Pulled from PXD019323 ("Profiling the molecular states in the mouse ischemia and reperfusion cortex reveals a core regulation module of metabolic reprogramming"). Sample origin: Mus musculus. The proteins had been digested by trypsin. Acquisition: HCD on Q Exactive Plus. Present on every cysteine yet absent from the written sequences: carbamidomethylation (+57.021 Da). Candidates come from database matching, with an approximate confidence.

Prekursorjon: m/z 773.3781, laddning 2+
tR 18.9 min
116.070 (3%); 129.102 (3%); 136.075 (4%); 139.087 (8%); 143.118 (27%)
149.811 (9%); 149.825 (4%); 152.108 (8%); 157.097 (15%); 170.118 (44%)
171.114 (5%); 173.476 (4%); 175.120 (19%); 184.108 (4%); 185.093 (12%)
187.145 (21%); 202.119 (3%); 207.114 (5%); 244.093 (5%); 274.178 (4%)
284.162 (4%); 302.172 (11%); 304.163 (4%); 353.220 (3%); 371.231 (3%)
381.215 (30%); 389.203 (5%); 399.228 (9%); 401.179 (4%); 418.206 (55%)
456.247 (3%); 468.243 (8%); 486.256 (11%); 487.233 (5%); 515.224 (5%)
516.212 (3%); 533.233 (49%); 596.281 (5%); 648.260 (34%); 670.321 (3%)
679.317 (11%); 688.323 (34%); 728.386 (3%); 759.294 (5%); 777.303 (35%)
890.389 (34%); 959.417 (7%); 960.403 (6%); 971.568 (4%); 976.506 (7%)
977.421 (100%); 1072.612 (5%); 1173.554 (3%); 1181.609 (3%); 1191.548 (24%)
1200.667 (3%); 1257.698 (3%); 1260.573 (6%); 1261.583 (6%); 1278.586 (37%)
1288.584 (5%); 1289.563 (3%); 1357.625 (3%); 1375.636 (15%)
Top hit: GLPSK[hydroxyisobutyryl]SLEDDNER
Confidence in the match: very likely, 90%
Modified residues: hydroxyisobutyrylation on K5 | Formula: C63H104N18O27 | Cleavages seen: 11 of 12 | Species: Mus musculus | Measured neutral mass: 1544.742 Da | Order not fixed by the main ion series: G1-L2
Fragment annotation: y8 = 977.421 | y3 = 418.206 | y4 = 533.233 | y10 = 1278.586 | y6 = 777.303 | y11(2+) = 688.323 | y7 = 890.389 | y5 = 648.260 | internal PSK[hydroxyisobutyryl]-18 = 381.215 | a2 = 143.118 | y9 = 1191.548 | y1 = 175.120 | y11 = 1375.636 | internal PS-28 = 157.097 | internal PS = 185.093 | internal SK[hydroxyisobutyryl] = 302.172 | internal PSK[hydroxyisobutyryl]S = 486.256 | y11-18(2+) = 679.317 | internal PSK[hydroxyisobutyryl] = 399.228 | y8-18 = 959.417 | y10-18+i = 1261.583 | y10-18 = 1260.573 | y4-18 = 515.224 | internal NE = 244.093 | internal SK[hydroxyisobutyryl]S = 389.203 | y9(2+) = 596.281 | y6-18 = 759.294 | b2 = 171.114 | y3-17 = 401.179 | internal SK[hydroxyisobutyryl]-18 = 284.162 | y2 = 304.163 | internal SK[hydroxyisobutyryl]-28 = 274.178 | y11-18 = 1357.625 | y4-17 = 516.212 | internal PSK[hydroxyisobutyryl]SLE = 728.386